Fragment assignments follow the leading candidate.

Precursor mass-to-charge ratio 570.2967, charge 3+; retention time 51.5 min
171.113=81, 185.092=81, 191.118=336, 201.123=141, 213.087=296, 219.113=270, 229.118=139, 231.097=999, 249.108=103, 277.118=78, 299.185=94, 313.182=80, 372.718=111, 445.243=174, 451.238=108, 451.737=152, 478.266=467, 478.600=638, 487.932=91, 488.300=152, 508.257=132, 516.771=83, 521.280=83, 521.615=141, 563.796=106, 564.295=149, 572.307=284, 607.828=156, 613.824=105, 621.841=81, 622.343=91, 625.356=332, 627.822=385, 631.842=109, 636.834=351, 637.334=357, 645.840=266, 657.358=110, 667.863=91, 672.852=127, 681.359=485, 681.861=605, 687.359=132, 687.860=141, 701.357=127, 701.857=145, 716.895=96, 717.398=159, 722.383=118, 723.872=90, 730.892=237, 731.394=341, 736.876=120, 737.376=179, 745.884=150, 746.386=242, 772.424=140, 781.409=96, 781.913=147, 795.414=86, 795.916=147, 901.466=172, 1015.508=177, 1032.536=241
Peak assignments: internal AV 171.113 | a2 191.118 | internal VE-28 201.123 | b2 219.113 | internal VE 229.118 | y2-18 231.097 | y2 249.108 | internal FE 277.118 | b5^2+ 313.182 | b7^2+ 451.238 | b4 488.300 | b8^2+ 508.257 | b9-17^2+ 563.796 | p-18^3+ 564.295 | b9^2+ 572.307 | b5 625.356 | b10-18^2+ 636.834 | b10-18^2+ isotope 637.334 | b10^2+ 645.840 | b11-17^2+ 672.852 | b11^2+ 681.359 | b11^2+ isotope 681.861 | b12-17^2+ 722.383 | b12^2+ 730.892 | b12^2+ isotope 731.394 | y12-17^2+ 737.376 | y12^2+ 745.884 | y12^2+ isotope 746.386 | b6 772.424 | y13^2+ 781.409 | y13^2+ isotope 781.913 | b13^2+ 795.414 | b13^2+ isotope 795.916 | b7 901.466 | b8 1015.508
Likeliest peptide: FAIRHFENKFAVET (near certain, 99%)
Modifications: none
Molecular formula: C80H117N21O21
Monoisotopic mass: 1707.8733 Da
Mass error: -2.9 ppm
Matched intensity: 62%
Cleavages seen: 12 of 13
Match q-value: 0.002
Source protein: Integral membrane protein 2B (ITM2B, Q9Y287)
Residues: 249-262
Organism: Homo sapiens
Neutral mass: 1707.868 Da

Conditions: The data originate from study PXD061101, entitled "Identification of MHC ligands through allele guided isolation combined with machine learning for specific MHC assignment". The sample was prepared from Homo sapiens. W6/32 immunoprecipitation of MHC class I from CHAPS lysates, TFA elution, split onto C18 Sep-Pak with 5/20/35/50% ACN or sequential elution, C18 desalting; nanoLC (EASY-nLC 1200, C18-AQ, 44 min) on Orbitrap Exploris 480 / Q Exactive, DDA. Data were acquired on peptides that had not been treated with a protease. Dissociation method: HCD.